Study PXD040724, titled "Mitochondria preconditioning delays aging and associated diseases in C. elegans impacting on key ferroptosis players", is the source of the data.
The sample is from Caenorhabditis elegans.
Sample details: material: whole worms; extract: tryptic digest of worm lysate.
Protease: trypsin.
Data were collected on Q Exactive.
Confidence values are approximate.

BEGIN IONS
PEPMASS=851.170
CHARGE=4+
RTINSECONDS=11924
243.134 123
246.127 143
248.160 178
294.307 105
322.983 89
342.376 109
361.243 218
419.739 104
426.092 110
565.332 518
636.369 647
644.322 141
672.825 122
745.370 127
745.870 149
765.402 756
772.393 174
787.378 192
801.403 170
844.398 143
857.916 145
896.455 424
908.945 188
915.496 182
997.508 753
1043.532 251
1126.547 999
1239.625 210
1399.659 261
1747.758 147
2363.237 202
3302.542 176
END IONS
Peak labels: int LE (243.134) | y2+ (248.160) | y3+ (361.243) | y5+ (565.332) | y6+ (636.369) | y7+ (765.402) | b15-NH3++ (787.378) | b8+ (801.403) | y8+ (896.455) | y9+ (997.508) | b10+ (1043.532) | y10+ (1126.547) | y11+ (1239.625) | y12+ (1399.659)
Best candidate: ATLDKNSALETFANNLEAVC[Carbamidomethyl]IETMEAGFLTK
Reliability: 0.90
Theoretical neutral mass: 3400.6531 Da
Explained intensity: 69%
Cleavages seen: 12 of 30
Organism: Caenorhabditis elegans
Neutral mass: 3400.651 Da
Residues whose order the peaks leave open: A1-A8, L9-E10, T11-V19, G27-F28, T30-K31